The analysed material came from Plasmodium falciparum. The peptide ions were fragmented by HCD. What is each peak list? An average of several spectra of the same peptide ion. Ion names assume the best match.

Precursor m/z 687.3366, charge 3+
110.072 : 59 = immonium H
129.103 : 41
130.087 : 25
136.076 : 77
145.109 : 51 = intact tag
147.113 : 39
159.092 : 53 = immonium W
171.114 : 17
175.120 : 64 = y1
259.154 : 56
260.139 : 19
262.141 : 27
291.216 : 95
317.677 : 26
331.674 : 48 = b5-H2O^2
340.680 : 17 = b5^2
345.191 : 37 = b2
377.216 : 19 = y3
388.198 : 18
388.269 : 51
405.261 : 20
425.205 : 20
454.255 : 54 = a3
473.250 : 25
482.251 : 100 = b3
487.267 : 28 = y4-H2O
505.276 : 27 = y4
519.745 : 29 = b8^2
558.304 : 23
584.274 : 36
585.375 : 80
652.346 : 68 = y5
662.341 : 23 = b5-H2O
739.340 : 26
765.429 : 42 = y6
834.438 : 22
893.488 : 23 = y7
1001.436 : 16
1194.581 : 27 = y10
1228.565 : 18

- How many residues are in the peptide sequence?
  Number of residues: 16.

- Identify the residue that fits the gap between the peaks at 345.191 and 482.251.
  Between the peaks lies a gap of 137.060, matching histidine (H), for which the residue mass is 137.059.

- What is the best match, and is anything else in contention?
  {"(+144.10)-AEHPTWGDEQLFQTTR": "secure, 99%"}

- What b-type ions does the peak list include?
  b2, b3, b5 and b8.